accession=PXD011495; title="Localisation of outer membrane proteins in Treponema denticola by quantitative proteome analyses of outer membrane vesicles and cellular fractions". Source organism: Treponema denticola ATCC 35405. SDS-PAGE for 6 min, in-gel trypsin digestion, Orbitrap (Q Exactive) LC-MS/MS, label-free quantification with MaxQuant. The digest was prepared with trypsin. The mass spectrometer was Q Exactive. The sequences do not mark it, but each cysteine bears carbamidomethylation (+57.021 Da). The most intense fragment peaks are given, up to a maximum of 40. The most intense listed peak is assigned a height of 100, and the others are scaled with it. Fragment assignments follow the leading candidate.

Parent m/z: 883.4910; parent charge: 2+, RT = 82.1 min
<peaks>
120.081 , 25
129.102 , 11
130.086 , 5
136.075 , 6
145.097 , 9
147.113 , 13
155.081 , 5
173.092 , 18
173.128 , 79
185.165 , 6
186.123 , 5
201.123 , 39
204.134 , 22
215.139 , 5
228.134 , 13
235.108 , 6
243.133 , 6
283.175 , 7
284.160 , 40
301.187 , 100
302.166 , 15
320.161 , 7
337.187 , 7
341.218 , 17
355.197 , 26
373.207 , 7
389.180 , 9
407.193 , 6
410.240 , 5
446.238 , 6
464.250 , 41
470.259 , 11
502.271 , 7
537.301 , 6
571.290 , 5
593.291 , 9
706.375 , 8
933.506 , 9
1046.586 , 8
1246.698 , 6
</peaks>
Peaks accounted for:
y1 +K 147.113
y2 +G 204.134
y3 +P 301.187
y4 +Y 464.250
y5 +E 593.291
y6 +L 706.375
y8 +NL 933.506
y9 +L 1046.586
y11 +SI 1246.698
b2 +SI 201.123
b4 +TA 373.207
y1-H2O 129.102
y1-NH3 130.086
y2-H2O 186.123
y3-H2O 283.175
y4-H2O 446.238
b3-H2O 284.160
b4-H2O 355.197
a2 173.128
int TA-CO 145.097
int PG 155.081
int TA 173.092
int IT 215.139
int LN 228.134
int FS 235.108
int LE 243.133
int TAF 320.161
int ILN 341.218
int TAFS 407.193
int NLLE 470.259
immonium F 120.081
immonium Y 136.075
Sequences that fit:
1. SITAFSILNLLEYPGK 99%
PTMs: none | Chemical formula: C83H132N18O24 | Precursor error: +0.7 ppm | Backbone bonds with an ion: 11 of 15 | Observed mass: 1764.967 Da